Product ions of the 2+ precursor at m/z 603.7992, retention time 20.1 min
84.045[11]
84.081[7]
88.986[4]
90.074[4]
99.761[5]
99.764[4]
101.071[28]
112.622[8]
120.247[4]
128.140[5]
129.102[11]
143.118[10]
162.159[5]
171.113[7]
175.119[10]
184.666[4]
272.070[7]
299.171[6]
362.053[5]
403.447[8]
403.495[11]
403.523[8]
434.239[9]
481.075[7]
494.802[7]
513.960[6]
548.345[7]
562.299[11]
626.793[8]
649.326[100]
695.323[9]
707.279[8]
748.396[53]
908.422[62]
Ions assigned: 84.045 [imm. Q-NH3], 101.071 [imm. Q], 143.118 [a(2)], 171.113 [b(2)], 175.119 [y(1)], 299.171 [b(3)], 434.239 [y(4)], 562.299 [y(6)], 649.326 [y(7)], 748.396 [y(8)], 908.422 [y(9)]
Assignment: VAQC[Carbamidomethyl]VSGATASR
How sure: 0.99
Elemental formula: C47H83N17O18S
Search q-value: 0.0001
Species: Schistosoma mansoni

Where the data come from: Source species: Schistosoma mansoni. Cleaved with trypsin.